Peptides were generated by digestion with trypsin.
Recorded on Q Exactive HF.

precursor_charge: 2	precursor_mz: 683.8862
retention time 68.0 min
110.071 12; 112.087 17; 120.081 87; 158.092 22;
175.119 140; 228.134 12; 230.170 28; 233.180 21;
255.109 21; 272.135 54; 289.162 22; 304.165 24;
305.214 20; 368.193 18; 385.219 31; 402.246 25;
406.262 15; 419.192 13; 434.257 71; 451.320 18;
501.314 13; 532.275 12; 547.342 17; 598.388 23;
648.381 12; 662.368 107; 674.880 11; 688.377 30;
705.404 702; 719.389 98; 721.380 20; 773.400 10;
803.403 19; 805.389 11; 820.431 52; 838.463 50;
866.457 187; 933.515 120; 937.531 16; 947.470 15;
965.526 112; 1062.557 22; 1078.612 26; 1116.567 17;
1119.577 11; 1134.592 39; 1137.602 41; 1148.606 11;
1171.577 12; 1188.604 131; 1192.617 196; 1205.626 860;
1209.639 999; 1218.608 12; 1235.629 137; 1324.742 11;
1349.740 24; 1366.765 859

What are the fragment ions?
- 175.119: y1 +R
- 289.162: y2 +N
- 402.246: y3 +L
- 501.314: y4 +V
- 648.381: y5 +F
- 705.404: y6 +G
- 820.431: y7 +D
- 933.515: y8 +I
- 434.257: b1 +[TMTpro]-E
- 547.342: b2 +I
- 662.368: b3 +D
- 719.389: b4 +G
- 866.457: b5 +F
- 965.526: b6 +V
- 1078.612: b7 +L
- 158.092: y1-17
- 272.135: y2-17
- 385.219: y3-17
- 688.377: y6-17
- 803.403: y7-17
- 406.262: a1
- 838.463: a5
- 937.531: a6
- 674.880: precursor-18(2+)
- 1366.765: precursor
- 304.165: internal GFV
- 419.192: internal DGFV
- 112.087: immonium R-17
- 120.081: immonium F
- 305.214: whole tag

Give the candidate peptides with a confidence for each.
[TMTpro]-EIDGFVLNR
ID confidence: near certain

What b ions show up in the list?
b1, b2, b3, b4, b5, b6 and b7.

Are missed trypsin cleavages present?
None present.

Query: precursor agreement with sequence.
Error in ppm: +0.1 (calculated m/z 683.8861).